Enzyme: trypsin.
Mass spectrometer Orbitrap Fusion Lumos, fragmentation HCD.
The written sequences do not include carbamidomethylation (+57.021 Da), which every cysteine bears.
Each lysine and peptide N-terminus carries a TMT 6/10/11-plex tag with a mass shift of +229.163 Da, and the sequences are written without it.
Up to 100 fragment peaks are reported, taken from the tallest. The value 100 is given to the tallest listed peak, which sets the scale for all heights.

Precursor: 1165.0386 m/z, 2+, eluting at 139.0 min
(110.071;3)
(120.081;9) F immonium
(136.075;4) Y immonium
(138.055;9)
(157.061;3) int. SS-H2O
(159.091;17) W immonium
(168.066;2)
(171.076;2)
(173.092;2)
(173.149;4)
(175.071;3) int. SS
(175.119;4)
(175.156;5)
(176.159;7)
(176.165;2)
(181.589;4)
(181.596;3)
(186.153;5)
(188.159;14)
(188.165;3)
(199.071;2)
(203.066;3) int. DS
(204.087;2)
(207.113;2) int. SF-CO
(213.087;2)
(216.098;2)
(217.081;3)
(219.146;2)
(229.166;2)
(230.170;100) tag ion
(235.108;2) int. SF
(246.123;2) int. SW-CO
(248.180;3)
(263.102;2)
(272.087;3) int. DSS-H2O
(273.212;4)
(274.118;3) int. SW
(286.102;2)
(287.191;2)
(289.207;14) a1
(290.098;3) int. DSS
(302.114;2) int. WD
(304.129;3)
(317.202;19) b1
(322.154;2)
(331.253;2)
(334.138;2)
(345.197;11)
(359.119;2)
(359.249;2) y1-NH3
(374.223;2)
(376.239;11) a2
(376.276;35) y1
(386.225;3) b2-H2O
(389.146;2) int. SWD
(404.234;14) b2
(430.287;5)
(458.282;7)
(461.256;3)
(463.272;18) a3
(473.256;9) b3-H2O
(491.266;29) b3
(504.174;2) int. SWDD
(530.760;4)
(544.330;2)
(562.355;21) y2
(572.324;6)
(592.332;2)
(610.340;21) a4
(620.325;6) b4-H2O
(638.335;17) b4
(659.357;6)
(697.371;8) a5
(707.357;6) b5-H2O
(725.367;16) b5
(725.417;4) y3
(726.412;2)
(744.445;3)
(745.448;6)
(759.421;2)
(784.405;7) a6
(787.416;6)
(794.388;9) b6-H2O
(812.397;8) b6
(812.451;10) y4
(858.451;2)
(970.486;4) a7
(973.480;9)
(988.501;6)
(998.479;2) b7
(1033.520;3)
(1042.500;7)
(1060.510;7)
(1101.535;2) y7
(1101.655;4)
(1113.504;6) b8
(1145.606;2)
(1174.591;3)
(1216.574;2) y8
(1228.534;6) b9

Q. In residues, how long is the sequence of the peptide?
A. Length: 16 residues.

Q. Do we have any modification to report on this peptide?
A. The answer is no.

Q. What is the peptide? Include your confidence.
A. SSSFSSWDDSSDSYWK
Match probability: 0.99
Other contenders: none in contention

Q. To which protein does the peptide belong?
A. ADP-ribosylation factor GTPase-activating protein 3 (A0A8D1ZB02), residues 366 to 381; number of other genes with the same peptide: 23.

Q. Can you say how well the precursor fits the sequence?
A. The computed m/z is 1165.0367; the error is therefore +1.6 ppm.